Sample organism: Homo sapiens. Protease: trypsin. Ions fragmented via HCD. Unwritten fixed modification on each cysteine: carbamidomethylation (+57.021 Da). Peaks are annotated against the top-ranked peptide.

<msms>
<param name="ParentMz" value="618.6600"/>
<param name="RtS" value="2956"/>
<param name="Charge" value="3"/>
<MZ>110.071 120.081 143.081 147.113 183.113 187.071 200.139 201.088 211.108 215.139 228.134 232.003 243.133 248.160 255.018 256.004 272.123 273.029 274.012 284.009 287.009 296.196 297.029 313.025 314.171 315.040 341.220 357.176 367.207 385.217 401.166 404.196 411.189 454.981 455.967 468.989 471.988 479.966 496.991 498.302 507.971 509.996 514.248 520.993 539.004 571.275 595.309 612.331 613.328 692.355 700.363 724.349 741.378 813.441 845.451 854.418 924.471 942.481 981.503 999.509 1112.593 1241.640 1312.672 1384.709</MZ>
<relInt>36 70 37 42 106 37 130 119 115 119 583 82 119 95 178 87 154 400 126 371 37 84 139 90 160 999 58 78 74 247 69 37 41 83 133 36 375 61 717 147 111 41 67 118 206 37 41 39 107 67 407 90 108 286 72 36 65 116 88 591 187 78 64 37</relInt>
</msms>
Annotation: 147.11 = y1 +K; 248.16 = y2 +T; 385.22 = y3 +H; 498.30 = y4 +I; 613.33 = y5 +D; 700.36 = y6 +S; 813.44 = y7 +I; 942.48 = y8 +E; 999.51 = y9 +G; 1112.59 = y10 +L; 1241.64 = y11 +E; 1312.67 = y12 +A; 692.36 = y13^2 +A; 228.13 = b2 +IN; 341.22 = b3 +L; 612.33 = b6 +EAA; 741.38 = b7 +E; 367.21 = y3-H2O; 924.47 = y8-H2O; 981.50 = y9-H2O; 211.11 = b2-NH3; 595.31 = b6-NH3; 724.35 = b7-NH3; 200.14 = a2; 272.12 = internal EAA; 314.17 = internal LEA; 357.18 = internal NLE; 401.17 = internal EAAE; 110.07 = immonium H
Candidate: INLEAAELGEISDIHTK with an M+1 precursor (0.90)
Modified residues: none
Monoisotopic mass: 1851.9578 Da
Share of listed intensity explained: 44%
Bonds covered: 15 of 16
Species: Homo sapiens
Observed mass: 1852.958 Da (M+1 peak)
Order not fixed by the main ion series: I1-N2